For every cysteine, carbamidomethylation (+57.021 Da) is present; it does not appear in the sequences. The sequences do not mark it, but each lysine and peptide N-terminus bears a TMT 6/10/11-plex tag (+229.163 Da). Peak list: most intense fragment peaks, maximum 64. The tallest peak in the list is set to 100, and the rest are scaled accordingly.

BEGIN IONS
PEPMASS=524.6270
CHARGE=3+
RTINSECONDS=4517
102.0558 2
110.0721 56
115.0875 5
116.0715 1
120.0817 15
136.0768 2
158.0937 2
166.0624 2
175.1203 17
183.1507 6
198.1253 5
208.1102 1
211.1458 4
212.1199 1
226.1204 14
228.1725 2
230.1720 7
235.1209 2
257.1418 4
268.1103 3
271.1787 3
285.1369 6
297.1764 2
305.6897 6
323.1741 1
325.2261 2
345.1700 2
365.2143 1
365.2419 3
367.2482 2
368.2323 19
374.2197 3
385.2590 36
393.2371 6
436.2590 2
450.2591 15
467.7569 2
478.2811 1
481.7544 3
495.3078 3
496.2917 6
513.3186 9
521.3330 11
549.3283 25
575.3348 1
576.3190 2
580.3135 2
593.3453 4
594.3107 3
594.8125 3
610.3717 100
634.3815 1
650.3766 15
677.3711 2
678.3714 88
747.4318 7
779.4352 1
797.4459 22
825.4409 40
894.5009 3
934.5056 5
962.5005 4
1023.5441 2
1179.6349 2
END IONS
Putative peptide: YGVEFHPQPIR
Chance of being right: 99%
Other possibilities: none
Modified residues: only the fixed ones; Elemental formula: C71[13C]4H111N18[15N]O18; Share of listed intensity explained: 95%; Bonds covered: 9 of 10; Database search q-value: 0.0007; Organism: Desulfitobacterium hafniense; Measured neutral mass: 1570.859 Da; Stretches of unproven order: P9-I10
Assignments: 610.3717 = y5 | 678.3714 = b4 | 110.0721 = imm(H) | 825.4409 = b5 | 385.2590 = y3 | 549.3283 = b3 | 797.4459 = a5 | 368.2323 = y3-NH3 | 175.1203 = y1 | 120.0817 = imm(F) | 450.2591 = b2 | 650.3766 = a4 | 226.1204 = internal PQ | 521.3330 = a3 | 513.3186 = y4 | 230.1720 = whole tag | 747.4318 = y6 | 305.6897 = y5 2+ | 393.2371 = b1 | 285.1369 = internal FH | 183.1507 = internal PI-CO | 496.2917 = y4-NH3 | 934.5056 = a6 | 198.1253 = internal PQ-CO | 962.5005 = b6 | 257.1418 = internal FH-CO | 593.3453 = y5-NH3 | 211.1458 = internal PI | 594.8125 = b8 2+ isotope | 495.3078 = y4-H2O | 374.2197 = y6 2+ | 481.7544 = b6 2+ | 271.1787 = y2-NH3 | 894.5009 = y7 | 594.3107 = b8 2+ | 365.2419 = a1 | 1023.5441 = y8 | 158.0937 = y1-NH3 | 297.1764 = y5-NH3 2+ | 102.0558 = imm(E) | 136.0768 = imm(Y) | 1179.6349 = y10 | 235.1209 = internal HP | 367.2482 = y3-H2O | 436.2590 = internal PQPI | 323.1741 = internal PQP

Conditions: Species: Desulfitobacterium hafniense DCB-2. Recorded for this sample: strain: DCB-2; material: cells; extract: OFF-Gel peptide fraction; fraction: 10. Proteins were cut into peptides with trypsin. For these measurements the instrument was Orbitrap Fusion Lumos and fragmentation was done by HCD.